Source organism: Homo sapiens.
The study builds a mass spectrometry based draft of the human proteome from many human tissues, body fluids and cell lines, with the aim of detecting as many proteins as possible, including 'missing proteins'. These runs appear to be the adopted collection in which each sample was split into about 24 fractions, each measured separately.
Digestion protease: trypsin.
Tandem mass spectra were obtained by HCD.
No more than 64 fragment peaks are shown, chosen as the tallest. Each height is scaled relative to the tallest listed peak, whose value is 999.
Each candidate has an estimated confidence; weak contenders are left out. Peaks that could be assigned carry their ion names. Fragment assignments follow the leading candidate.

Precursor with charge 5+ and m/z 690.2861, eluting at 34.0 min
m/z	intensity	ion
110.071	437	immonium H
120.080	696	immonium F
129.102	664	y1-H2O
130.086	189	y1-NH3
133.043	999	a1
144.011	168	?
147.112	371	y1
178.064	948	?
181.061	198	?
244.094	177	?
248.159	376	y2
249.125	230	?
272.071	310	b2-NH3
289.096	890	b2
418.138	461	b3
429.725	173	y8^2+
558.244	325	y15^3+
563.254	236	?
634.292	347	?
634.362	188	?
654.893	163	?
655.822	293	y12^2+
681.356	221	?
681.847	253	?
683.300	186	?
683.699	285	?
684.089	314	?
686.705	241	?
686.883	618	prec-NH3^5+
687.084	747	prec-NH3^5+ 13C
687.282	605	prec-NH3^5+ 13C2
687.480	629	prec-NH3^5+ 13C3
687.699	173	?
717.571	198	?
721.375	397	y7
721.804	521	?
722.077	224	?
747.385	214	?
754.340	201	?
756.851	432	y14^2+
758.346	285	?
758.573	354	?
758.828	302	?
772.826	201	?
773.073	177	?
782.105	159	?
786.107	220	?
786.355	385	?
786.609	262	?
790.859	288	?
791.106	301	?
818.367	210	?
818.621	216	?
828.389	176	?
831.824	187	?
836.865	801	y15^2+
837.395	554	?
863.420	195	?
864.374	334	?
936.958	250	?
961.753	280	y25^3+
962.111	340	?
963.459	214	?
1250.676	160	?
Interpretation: C(+57.02)QEFGNC(+57.02)C(+57.02)KDFESLC(+57.02)SDHEVSHSSDAITK
Confidence: good, 90%
Modified residues: carbamidomethylation on C1, carbamidomethylation on C7, carbamidomethylation on C8 and carbamidomethylation on C15
Mass error: +1.0 ppm